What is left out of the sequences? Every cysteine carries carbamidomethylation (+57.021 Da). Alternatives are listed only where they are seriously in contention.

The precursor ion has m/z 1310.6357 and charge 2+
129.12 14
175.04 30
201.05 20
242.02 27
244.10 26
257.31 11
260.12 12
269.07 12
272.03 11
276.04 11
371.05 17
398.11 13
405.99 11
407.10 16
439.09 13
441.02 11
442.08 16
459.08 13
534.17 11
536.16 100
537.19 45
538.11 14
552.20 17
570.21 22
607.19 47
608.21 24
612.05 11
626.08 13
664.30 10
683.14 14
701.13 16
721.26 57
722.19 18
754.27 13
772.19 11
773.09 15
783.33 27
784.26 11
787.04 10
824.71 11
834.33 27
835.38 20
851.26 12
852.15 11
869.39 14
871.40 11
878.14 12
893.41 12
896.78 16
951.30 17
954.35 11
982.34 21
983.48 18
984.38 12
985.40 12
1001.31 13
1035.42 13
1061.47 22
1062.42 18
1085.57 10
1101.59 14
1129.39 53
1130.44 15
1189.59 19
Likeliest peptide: SLLQQMADNPAMMQNLLNAPYTR
Certainty: 99%
Other candidates: none
Modifications: none
Elemental formula: C111H182N32O35S3
Mass error: -1.5 ppm
Bonds covered: 15 of 22
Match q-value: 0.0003
Protein match: Ubiquilin-like protein (Ubqn, Q9VWD9)
Location: 314-336
Taxon: Drosophila melanogaster
Peak annotations: 175.04 (y1 +R); 276.04 (y2 +T); 439.09 (y3 +Y); 536.16 (y4 +P); 607.19 (y5 +A); 721.26 (y6 +N); 834.33 (y7 +L); 1061.47 (y9 +NL); 1189.59 (y10 +Q); 201.05 (b2 +SL); 442.08 (b4 +LQ); 570.21 (b5 +Q); 701.13 (b6 +M); 772.19 (b7 +A); 1001.31 (b9 +DN); 552.20 (b5-H2O); 754.27 (b7-H2O); 869.39 (b8-H2O); 537.19 (y4 iso1); 608.21 (y5 iso1); 722.19 (y6 iso1); 1062.42 (y9 iso1)

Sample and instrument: Organisms in this study: Drosophila melanogaster and Homo sapiens. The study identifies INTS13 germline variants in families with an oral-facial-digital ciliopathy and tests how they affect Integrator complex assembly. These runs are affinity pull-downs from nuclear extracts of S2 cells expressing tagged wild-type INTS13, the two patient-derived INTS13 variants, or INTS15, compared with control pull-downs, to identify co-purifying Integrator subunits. Nuclear extracts, anti-FLAG agarose immunoprecipitation, S-Trap digestion with trypsin; nanoLC-MS/MS on C18 PepMap column, Orbitrap Fusion, positive mode top-speed DDA with ion-trap CID MS/MS, label free. Protease for the digest: trypsin. Note that the instrument was Orbitrap Fusion. Fragment tolerance: 0.5 m/z.